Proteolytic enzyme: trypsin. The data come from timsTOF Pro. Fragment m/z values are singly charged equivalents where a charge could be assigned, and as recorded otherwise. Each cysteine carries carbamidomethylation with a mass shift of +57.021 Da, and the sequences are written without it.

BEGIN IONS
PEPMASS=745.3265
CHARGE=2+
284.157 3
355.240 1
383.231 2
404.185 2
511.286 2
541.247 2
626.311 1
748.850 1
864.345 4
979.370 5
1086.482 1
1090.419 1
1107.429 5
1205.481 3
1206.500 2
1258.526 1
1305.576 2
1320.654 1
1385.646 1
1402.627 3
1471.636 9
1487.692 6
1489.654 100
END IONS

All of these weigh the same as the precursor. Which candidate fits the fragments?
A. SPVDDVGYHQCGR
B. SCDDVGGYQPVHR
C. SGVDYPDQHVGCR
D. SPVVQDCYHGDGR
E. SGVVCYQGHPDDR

Chosen: D (SPVVQDCYHGDGR). Count of matched b and y ions: 5 for A, 1 for B, 1 for C, 14 for D and 1 for E.

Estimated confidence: secure
Labelled peaks: b3 at 284.16 | b4 at 383.23 | y4 at 404.19 | b5 at 511.29 | y5 at 541.25 | b6 at 626.31 | y7 at 864.35 | y8 at 979.37 | b9 at 1086.48 | y9-NH3 at 1090.42 | y9 at 1107.43 | y10 at 1206.50 | b11 at 1258.53 | y11 at 1305.58 | y12 at 1402.63 | p at 1489.65